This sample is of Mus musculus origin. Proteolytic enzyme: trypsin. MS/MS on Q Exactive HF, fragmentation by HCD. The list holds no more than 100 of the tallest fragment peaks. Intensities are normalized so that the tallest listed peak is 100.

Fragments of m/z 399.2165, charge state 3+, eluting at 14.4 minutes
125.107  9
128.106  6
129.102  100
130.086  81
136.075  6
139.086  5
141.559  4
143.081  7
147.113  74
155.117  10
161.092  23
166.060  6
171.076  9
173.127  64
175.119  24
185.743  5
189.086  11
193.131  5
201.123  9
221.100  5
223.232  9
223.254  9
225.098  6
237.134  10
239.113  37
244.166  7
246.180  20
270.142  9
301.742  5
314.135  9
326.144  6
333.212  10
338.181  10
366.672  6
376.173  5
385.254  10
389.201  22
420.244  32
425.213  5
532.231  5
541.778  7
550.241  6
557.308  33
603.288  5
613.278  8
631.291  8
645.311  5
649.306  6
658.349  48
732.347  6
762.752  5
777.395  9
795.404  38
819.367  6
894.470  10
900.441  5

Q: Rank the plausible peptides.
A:
- LSTVHTHSSVK 0.99

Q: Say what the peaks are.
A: 129.102: y1-H2O | 130.086: y1-NH3 | 147.113: y1 | 173.127: a2 | 658.349: y6 | 795.404: y7 | 239.113: HT internal | 557.308: y5 | 420.244: y4 | 161.092: ST-CO internal | 389.201: y7-H2O++ | 246.180: y2 | 189.086: ST internal | 237.134: VH internal | 333.212: y3 | 338.181: TVH internal | 894.470: y8 | 171.076: ST-H2O internal | 777.395: y7-H2O | 201.123: b2 | 541.778: y10++ | 326.144: THS internal | 225.098: HS internal | 425.213: STVH internal | 376.173: HTH internal | 221.100: HT-H2O internal

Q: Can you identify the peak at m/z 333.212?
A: Assignment for m/z 333.212: y3, i.e. the last 3 residues (SVK), charge 1+.

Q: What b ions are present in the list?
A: b2.

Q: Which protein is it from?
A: Aminoacyl tRNA synthase complex-interacting multifunctional protein 2 (Aimp2, Q8R010), residues 149 to 159.